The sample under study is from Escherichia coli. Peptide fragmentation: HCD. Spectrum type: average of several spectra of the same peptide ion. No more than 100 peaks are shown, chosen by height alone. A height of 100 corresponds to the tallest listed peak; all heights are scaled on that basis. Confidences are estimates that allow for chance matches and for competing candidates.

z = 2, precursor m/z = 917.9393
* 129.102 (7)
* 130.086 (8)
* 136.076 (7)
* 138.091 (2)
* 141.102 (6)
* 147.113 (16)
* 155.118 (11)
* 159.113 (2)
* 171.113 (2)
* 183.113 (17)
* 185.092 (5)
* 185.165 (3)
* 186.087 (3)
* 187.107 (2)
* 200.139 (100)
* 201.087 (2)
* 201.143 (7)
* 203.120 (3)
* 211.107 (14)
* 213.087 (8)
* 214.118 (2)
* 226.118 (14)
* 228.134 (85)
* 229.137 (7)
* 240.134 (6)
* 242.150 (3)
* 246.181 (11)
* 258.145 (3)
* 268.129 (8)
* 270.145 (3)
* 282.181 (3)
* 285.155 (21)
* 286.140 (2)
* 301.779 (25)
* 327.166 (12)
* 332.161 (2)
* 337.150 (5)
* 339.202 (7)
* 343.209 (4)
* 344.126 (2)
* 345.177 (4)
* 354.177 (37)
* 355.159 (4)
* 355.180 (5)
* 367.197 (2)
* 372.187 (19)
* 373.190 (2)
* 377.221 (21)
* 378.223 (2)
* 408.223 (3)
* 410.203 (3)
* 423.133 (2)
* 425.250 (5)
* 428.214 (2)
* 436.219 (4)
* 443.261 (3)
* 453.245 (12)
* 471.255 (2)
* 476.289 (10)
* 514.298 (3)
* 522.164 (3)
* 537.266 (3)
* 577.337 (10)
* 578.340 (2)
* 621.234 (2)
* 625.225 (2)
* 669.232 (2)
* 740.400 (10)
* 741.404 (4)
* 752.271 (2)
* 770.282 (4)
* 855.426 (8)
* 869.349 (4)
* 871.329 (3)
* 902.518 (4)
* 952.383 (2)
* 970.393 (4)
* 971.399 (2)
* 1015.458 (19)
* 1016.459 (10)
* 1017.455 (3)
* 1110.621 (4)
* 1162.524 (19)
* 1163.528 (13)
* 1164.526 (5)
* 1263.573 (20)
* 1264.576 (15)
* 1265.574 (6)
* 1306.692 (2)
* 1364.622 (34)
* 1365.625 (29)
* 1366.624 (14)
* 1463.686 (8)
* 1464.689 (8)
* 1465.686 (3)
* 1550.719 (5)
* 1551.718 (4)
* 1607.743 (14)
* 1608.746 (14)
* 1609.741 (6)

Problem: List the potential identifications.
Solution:
- NLGSVTTFC[+57.0215]DYTVMVK	secure

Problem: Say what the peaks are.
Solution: 200.139 [a2] | 228.134 [b2] | 354.177 [b4-H2O] | 1364.622 [y11] | 1365.625 [y11 iso1] | 377.221 [y3] | 285.155 [b3] | 1263.573 [y10] | 1162.524 [y9] | 1015.458 [y8] | 372.187 [b4] | 147.113 [y1] | 1264.576 [y10 iso1] | 1607.743 [y14] | 1366.624 [y11 iso2] | 1608.746 [y14 iso1] | 211.107 [b2-NH3] | 1163.528 [y9 iso1] | 453.245 [b5-H2O] | 246.181 [y2] | 476.289 [y4] | 577.337 [y5] | 740.400 [y6] | 1016.459 [y8 iso1] | 1463.686 [y12] | 130.086 [y1-NH3] | 268.129 [b3-NH3] | 855.426 [y7] | 1464.689 [y12 iso1] | 229.137 [b2 iso1] | 136.076 [imm(Y)] | 201.143 [a2 iso1] | 129.102 [y1-H2O] | 1609.741 [y14 iso2] | 240.134 [int. LGS-H2O] | 1265.574 [y10 iso2] | 355.180 [b4-H2O iso1] | 1164.526 [y9 iso2] | 1550.719 [y13] | 1551.718 [y13 iso1] | 345.177 [int. GSVT] | 355.159 [b4-NH3] | 741.404 [y6 iso1] | 258.145 [int. LGS] | 1465.686 [y12 iso2] | 1017.455 [y8 iso2] | 443.261 [a5] | 378.223 [y3 iso1] | 578.340 [y5 iso1] | 423.133 [int. FC[+57.0215]D] | 159.113 [int. SV-CO] | 373.190 [b4 iso1] | 171.113 [int. LG] | 471.255 [b5] | 187.107 [int. SV] | 332.161 [int. TVM]

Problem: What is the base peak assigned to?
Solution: m/z 200.139 represents a2, namely the first 2 residues (NL), charge 1+, minus CO.

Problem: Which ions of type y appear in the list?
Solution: y1, y2, y3, y4, y5, y6, y7, y8, y9, y10, y11, y12, y13 and y14.